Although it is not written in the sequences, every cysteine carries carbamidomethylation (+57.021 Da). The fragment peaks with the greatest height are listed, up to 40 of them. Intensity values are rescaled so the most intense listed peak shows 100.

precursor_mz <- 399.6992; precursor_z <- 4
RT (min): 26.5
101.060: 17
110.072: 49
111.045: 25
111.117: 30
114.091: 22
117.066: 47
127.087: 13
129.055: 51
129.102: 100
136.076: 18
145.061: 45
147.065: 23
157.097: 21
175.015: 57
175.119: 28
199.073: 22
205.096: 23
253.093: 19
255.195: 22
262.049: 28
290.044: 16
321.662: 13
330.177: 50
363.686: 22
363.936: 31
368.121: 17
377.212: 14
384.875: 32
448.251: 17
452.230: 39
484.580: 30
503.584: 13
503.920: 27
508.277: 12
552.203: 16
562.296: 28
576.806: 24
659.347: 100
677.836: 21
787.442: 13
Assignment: SGPSDHDLKPNATTR (very strong, 99%)
Modified residues: none
Chemical formula: C65H106N22O25
Precursor error: -1.4 ppm
Intensity explained: 57%
Bond coverage: 11 of 14
From protein: Phosphatidylinositol 3-kinase catalytic subunit type 3 (Pik3c3, Q6PF93)
Residues: 279-293
Order taken from the database: S4-D5, D7-L8
Fragment matches: {"imm. H": 110.07, "a2": 117.07, "b2": 145.06, "y1": 175.12, "internal DH": 253.09, "y6-NH3 2+": 321.66, "y6 2+": 330.18, "y13 4+": 363.69, "y13 4+ 13C": 363.94, "internal DHD": 368.12, "y3": 377.21, "y10 3+": 384.88, "y4": 448.25, "y12 3+": 452.23, "y13 3+": 484.58, "y14 3+": 503.58, "y9 2+": 508.28, "internal PSDHD": 552.20, "y5": 562.30, "y10 2+": 576.81, "y6": 659.35, "y12 2+": 677.84, "y7": 787.44}

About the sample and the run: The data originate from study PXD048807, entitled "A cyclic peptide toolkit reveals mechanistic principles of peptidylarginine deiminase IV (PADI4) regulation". In terms of species, the sample is from Mus musculus. Sample conditions: strain: E14 mouse embryonic stem cells; material: cell lysate; genotype: stable expression of human PADI4; extract: cyclic peptide pull-down. The digesting enzyme was trypsin. Spectra were acquired by HCD fragmentation; the instrument was Q Exactive.